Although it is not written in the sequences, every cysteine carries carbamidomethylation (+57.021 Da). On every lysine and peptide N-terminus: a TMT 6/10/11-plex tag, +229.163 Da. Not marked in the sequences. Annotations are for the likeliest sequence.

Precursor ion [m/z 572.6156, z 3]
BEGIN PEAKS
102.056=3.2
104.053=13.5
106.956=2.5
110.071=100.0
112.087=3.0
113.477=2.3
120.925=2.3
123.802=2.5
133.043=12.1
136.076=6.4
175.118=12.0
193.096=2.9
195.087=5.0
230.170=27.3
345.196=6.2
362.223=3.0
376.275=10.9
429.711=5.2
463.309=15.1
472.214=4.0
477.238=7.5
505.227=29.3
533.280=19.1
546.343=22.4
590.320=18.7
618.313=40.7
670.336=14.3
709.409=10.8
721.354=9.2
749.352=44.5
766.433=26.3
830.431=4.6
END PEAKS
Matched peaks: 376.28: y1 +K; 463.31: y2 +S; 830.43: y5 +GYM[Oxidation]; 345.20: b1 +D; 505.23: b2 +C; 618.31: b3 +I; 749.35: b4 +M; 472.21: b6++ +HG; 546.34: y3-CH4SO; 709.41: y4-CH4SO; 766.43: y5-CH4SO; 477.24: a2; 590.32: a3; 721.35: a4; 195.09: internal HG; 104.05: Imm-M; 110.07: Imm-H; 133.04: Imm-C(cam); 136.08: Imm-Y; 230.17: cleaved tag
Putative IDs: {"DCIMHGYM[Oxidation]SK": "secure, 99%"}
Explained intensity: 85%
Cleavages seen: 8 of 9

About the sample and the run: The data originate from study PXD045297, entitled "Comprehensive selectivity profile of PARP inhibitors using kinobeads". Organism: Homo sapiens. Recorded for this sample: material: lysate mix of HEK293, K-562, HepG2 cells and placenta; method: kinobeads pull-down, TMT labelled. Digestion enzyme: trypsin.